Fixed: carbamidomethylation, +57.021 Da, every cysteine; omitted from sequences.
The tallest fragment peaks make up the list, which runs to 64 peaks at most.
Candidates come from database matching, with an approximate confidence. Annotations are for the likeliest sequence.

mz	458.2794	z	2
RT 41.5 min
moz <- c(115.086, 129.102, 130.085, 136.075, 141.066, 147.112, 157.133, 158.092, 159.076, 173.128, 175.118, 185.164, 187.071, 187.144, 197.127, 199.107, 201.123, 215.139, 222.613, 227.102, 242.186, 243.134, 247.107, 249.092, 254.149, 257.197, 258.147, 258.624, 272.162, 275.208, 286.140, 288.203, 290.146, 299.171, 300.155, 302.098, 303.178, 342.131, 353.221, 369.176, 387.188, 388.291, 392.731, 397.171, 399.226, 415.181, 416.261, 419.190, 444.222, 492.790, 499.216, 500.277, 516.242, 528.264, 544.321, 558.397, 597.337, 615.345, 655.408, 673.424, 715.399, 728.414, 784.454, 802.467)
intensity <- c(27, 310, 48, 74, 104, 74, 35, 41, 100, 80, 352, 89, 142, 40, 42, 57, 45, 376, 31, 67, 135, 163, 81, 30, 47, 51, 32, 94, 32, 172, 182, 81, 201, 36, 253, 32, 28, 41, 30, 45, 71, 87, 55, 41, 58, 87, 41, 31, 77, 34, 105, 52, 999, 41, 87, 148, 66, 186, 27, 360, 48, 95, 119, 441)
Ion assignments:
mz,ion
147.112,y1 +K
275.208,y2 +K
388.291,y3 +L
558.397,y5 +GL
673.424,y6 +D
802.467,y7 +E
243.134,b2 +IE
415.181,b4 +DG
528.264,b5 +L
129.102,y1-18
130.085,y1-17
257.197,y2-18
655.408,y6-18
784.454,y7-18
392.731,y7-18^2+
397.171,b4-18
215.139,a2
387.188,a4
286.140,internal DGL
302.098,internal EDG
399.226,internal DGLL
Candidate peptides:
1) IEDGLLKK (confidence 99%)
Chemical formula: C41H74N10O13
Calculated monoisotopic mass: 914.5437 Da
Intensity explained: 41%
Cleavages seen: 7 of 7
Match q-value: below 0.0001
Source protein: ESX-1 secretion-associated protein EspL (espL, P9WJB9)
Observed mass: 914.544 Da
Residues whose order the peaks leave open: none

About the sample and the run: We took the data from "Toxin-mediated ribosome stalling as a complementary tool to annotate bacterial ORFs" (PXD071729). Source organism: Mycobacterium tuberculosis H37Rv. Peptides were produced with trypsin as the protease. Measurements were performed with Orbitrap Eclipse as the instrument.